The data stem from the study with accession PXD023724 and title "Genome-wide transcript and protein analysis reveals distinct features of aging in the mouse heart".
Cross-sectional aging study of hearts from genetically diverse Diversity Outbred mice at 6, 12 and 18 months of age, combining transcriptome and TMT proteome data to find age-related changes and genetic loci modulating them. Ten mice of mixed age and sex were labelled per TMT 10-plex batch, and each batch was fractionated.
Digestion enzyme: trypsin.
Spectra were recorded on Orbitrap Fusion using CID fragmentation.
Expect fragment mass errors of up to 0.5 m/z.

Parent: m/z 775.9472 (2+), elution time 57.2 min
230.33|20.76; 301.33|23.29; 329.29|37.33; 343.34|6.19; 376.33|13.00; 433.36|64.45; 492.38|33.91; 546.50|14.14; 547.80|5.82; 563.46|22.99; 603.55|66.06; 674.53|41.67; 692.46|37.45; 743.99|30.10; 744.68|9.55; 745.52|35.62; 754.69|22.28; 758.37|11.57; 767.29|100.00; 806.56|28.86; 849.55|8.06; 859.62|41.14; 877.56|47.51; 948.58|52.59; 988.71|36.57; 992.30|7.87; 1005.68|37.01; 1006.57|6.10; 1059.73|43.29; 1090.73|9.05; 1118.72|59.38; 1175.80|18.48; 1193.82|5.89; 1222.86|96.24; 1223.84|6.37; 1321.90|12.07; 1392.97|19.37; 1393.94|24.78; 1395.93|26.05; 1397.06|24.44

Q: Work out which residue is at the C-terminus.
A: It is lysine (K).

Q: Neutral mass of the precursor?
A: Evaluating 2 × (m/z − 1.00728) gives 1549.880 Da.

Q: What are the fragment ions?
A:
a1	301.33
b1	329.29
y1	376.33
y2	433.36
b2	492.38
y3	546.50
b3	563.46
y4	603.55
y5	674.53
b4	692.46
y6	745.52
precursor-H2O^2	767.29
b5	806.56
a6	849.55
y7	859.62
b6	877.56
b7	948.58
y8	988.71
b8	1005.68
b8+i	1006.57
y9	1059.73
a9	1090.73
b9	1118.72
b10	1175.80
y10	1222.86
y10+i	1223.84

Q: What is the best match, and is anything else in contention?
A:
1) (+229.16)-VYAENAAGIGK(+229.16): 0.99

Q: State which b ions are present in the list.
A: b1, b2, b3, b4, b5, b6, b7, b8, b9 and b10.

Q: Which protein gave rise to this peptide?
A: Titin (Ttn, A2ASS6), residues 28533 to 28543.

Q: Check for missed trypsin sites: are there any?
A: No site was missed.